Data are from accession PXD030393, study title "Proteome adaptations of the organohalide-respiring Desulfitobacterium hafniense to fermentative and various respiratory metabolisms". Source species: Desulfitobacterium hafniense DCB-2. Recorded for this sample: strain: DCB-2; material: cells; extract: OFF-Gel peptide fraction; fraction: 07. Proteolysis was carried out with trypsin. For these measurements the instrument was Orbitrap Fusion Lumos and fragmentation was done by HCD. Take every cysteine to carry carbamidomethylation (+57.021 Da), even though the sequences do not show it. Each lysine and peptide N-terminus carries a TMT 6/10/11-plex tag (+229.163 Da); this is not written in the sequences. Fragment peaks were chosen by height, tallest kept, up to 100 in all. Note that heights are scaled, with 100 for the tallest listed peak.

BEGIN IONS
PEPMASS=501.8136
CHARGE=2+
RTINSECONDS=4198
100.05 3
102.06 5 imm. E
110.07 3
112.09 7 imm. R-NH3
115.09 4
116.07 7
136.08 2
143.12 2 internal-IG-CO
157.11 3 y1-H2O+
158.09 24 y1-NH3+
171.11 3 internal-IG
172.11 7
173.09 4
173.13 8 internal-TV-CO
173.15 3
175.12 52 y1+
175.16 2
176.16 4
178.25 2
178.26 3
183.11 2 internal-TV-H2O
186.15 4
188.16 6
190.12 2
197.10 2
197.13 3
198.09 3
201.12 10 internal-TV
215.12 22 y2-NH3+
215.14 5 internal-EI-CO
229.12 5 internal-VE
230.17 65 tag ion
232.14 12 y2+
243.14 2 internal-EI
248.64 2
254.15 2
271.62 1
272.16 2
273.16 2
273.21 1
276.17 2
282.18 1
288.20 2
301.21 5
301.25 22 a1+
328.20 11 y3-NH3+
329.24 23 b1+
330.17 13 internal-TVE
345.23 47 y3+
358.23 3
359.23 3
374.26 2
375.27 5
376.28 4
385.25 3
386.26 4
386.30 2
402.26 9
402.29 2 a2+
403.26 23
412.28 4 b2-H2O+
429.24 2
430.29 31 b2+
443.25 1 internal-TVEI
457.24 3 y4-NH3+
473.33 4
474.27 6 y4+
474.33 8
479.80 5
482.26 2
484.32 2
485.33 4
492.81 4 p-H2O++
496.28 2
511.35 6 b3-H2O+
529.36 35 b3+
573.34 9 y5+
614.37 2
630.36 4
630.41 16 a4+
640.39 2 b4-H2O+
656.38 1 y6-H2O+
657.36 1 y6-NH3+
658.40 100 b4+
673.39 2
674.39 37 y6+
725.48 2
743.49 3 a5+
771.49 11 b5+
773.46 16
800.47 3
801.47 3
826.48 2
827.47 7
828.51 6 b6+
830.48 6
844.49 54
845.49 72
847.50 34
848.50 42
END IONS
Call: VTVEIGR
Confidence: confident
Modified residues: only the fixed ones
Elemental formula: C41[13C]4H80N11[15N]O13
Bonds covered: 6 of 6
Species: Desulfitobacterium hafniense
Measured neutral mass: 1001.613 Da
Order taken from the database: none